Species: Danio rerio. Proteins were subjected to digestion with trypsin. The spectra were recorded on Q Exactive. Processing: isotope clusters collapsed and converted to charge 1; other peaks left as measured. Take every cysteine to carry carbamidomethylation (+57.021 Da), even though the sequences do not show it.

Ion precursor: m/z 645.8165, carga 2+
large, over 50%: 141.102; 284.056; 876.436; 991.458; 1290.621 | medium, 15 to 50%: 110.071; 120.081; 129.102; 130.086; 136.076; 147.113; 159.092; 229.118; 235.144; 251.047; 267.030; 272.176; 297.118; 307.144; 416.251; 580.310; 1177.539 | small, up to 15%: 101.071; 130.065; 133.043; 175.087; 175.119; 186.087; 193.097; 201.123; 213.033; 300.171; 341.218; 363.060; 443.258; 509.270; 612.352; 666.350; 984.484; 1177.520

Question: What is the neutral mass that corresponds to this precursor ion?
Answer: The value is 1289.618 Da, the product of (m/z − 1.00728) and 2.

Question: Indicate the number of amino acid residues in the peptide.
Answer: 10 residues long.

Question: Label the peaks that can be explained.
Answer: 147.11: y1 | 307.14: y2 | 876.44: y7 | 991.46: y8 | 1177.54: y9 | 300.17: b2 | 984.48: b8 | 129.10: y1-H2O | 130.09: y1-NH3 | 272.18: a2 | 1290.62: precursor | 101.07: imm Q | 133.04: imm C(cam) | 159.09: imm W

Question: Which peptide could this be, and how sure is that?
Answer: LWDIRDGQCK, confident, 99%

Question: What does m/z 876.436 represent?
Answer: The peak at m/z 876.436 is assigned to y7, which represents the last 7 residues (IRDGQCK), charge 1+.

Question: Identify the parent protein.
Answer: Guanine nucleotide-binding protein G(I)/G(S)/G(T) subunit beta-3b isoform X1 (gnb3b, A0AC58HXX6), residues 208 to 217.